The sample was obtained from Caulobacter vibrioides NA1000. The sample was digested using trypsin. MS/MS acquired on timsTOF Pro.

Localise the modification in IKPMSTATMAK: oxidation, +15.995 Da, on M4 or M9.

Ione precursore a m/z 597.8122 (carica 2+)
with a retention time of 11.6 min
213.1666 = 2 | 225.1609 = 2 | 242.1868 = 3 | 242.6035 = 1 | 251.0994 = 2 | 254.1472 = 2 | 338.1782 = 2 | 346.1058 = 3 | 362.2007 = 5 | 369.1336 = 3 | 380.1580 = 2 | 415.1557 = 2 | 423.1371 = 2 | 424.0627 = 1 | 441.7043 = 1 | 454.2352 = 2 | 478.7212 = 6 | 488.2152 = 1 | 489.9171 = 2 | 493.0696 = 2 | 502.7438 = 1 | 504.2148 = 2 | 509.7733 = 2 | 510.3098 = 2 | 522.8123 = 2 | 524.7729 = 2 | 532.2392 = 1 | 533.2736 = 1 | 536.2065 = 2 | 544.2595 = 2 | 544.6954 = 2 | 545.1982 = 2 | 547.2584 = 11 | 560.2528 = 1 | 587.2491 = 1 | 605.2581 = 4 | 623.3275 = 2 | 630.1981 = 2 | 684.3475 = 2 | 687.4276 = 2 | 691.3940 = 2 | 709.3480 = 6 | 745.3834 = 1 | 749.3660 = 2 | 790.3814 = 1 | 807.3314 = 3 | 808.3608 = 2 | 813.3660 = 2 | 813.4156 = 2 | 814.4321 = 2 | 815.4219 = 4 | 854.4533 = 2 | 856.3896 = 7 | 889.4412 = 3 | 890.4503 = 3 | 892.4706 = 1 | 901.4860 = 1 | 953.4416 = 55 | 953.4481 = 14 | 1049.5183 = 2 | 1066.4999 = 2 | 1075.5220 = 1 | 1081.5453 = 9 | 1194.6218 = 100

The modification is placed on M4, which gives IKPM[+15.9949]STATMAK. Judged by y7 at 709.3480 and b7 at 745.3834, the fit is to M4 and not to M9.

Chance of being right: 95%
Fragment ions: 225.16: b2-17, 242.19: b2, 504.21: PM[+15.9949]STA internal, 605.26: PM[+15.9949]STAT internal, 709.35: y7, 745.38: b7, 856.39: y8, 889.44: y9-64, 890.45: y9-64 iso1, 953.44: y9, 1081.55: y10, 1194.62: precursor